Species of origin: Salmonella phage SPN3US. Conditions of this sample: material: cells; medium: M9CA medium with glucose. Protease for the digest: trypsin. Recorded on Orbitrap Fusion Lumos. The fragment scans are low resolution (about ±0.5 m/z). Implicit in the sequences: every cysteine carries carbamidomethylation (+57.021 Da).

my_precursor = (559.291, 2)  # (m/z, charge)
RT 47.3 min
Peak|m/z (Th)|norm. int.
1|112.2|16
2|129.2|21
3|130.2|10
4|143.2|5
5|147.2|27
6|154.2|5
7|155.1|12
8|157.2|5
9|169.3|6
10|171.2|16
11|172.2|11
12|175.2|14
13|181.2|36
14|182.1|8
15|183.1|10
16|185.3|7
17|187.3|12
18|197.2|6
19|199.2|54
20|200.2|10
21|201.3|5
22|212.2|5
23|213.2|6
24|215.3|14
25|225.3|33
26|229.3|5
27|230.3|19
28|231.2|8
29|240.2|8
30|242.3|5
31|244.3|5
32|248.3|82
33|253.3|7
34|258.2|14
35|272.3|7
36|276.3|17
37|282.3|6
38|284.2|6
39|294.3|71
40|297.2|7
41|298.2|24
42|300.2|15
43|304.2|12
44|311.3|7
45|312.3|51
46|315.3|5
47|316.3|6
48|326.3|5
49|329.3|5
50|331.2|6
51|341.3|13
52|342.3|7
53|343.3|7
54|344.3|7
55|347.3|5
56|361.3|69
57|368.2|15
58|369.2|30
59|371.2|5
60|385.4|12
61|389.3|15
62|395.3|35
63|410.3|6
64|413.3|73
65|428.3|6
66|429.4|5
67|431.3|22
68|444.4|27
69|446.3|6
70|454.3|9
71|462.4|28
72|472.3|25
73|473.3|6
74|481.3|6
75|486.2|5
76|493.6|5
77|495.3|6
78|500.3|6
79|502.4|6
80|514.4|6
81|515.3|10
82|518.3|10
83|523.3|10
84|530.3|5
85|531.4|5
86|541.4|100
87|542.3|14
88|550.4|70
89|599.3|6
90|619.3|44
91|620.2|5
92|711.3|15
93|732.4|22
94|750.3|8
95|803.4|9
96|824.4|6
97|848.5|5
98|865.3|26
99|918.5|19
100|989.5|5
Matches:
#1 QADAITEIEK | very high
Elemental formula: C47H80N12O19 | Theoretical neutral mass: 1116.5663 Da | Explained intensity: 25% | Backbone bonds with an ion: 9 of 9 | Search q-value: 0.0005 | Taxon: Salmonella phage | Precursor neutral mass: 1116.567 Da | Order taken from the database: none
Interpreted peaks: 147.2: y1, 276.3: y2, 389.3: y3, 518.3: y4, 619.3: y5, 732.4: y6, 803.4: y7, 918.5: y8, 989.5: y9, 315.3: b3, 129.2: y1-H2O, 258.2: y2-H2O, 371.2: y3-H2O, 500.3: y4-H2O, 183.1: b2-NH3, 297.2: b3-H2O, 298.2: b3-NH3, 368.2: b4-H2O, 369.2: b4-NH3, 481.3: b5-H2O, 711.3: b7-H2O, 824.4: b8-H2O, 550.4: p-H2O++, 620.2: y5 iso1